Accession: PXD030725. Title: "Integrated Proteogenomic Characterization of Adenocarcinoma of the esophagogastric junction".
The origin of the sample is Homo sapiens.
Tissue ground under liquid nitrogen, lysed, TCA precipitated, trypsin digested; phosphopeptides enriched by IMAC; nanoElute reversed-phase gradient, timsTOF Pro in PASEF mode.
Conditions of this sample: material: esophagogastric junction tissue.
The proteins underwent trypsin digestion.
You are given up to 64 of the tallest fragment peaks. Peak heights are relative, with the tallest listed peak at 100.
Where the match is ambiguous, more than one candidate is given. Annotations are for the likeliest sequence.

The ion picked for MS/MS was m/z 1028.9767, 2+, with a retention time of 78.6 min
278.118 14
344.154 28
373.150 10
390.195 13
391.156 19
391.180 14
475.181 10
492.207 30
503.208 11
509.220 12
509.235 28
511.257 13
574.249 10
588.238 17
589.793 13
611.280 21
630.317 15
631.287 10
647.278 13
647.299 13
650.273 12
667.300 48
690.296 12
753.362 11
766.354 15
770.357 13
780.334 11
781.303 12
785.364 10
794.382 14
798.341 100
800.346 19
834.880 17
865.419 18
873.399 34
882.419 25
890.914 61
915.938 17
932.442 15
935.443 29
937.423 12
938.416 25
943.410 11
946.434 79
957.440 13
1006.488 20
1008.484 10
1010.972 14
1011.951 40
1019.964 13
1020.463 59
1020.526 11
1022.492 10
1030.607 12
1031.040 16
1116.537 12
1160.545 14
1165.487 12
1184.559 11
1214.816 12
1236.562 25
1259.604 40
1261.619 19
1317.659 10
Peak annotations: 509.24: y4, 667.30: y6 +GT, 798.34: y7 +M, 1236.56: y11, 890.91: y17^2, 390.20: b3 +FEL, 1160.55: b11, 1259.60: b12 +V, 630.32: b12^2, 882.42: b17^2, 946.43: b18^2 +Q, 391.16: y3-NH3, 492.21: y4-NH3, 650.27: y6-NH3, 780.33: y7-H2O, 781.30: y7-NH3, 574.25: y10-H2O^2, 753.36: y14-H2O^2, 690.30: b7-H2O, 873.40: b17-H2O^2, 937.42: b18-H2O^2, 1019.96: precursor-H2O^2, 1020.46: precursor-NH3^2, 344.15: internal TNQ
Proposed peptide: FELGSSSIAHMVMGTTNQF [high]
Modified residues: none
Intensity explained: 54%
Protein match: Endoplasmic reticulum aminopeptidase 1 (ERAP1, Q9NZ08)
Residues: 864-882
Protein's organism: Homo sapiens
Measured neutral mass: 2055.939 Da
Peptide ends: one end was not made by the enzyme
Order taken from the database: F1-E2, G4-I8, A9-M11, G14-T15, T16-N17